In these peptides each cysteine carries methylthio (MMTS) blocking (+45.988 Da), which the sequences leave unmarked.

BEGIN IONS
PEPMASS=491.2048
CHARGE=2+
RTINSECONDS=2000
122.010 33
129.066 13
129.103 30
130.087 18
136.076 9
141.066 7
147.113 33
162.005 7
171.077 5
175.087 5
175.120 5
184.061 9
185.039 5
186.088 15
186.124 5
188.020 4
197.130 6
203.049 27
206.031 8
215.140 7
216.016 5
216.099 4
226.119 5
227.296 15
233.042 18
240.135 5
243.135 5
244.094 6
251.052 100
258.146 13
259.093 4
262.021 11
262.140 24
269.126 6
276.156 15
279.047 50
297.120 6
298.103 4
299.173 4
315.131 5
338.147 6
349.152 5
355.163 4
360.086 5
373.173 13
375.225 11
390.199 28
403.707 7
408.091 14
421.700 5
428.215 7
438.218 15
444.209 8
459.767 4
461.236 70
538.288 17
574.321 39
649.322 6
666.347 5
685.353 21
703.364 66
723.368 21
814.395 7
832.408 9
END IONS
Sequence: CEEIANEK - 0.99
Mods: only the fixed ones
Chemical formula: C38H64N10O16S2
Error: +0.7 ppm
Share of listed intensity explained: 66%
Order taken from the database: none
Assignments: a(1) (122.01); y(1)-H2O (129.10); y(1)-NH3 (130.09); y(1) (147.11); int. AN (186.09); int. EI-CO (215.14); int. NE-CO (216.10); int. EI (243.14); int. NE (244.09); a(2) (251.05); y(2)-H2O (258.15); int. EE (259.09); y(2) (276.16); b(2) (279.05); int. ANE-H2O (297.12); int. IAN (299.17); int. ANE (315.13); y(3)-NH3 (373.17); y(3) (390.20); b(3) (408.09); int. EIAN (428.22); y(4)-NH3 (444.21); y(4) (461.24); y(5) (574.32); y(6)-H2O (685.35); y(6) (703.36); y(7)-H2O (814.40); y(7) (832.41)

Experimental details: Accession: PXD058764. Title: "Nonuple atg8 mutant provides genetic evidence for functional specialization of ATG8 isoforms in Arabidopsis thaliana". Sample species: Arabidopsis thaliana. The sample: strain: Col-0; material: seedlings, 7-day-old; extract: streptavidin pull-down of biotinylated proteins, on-bead trypsin digest. Digestion protease: trypsin. Instrument: Orbitrap Exploris 480 (fragmentation by HCD).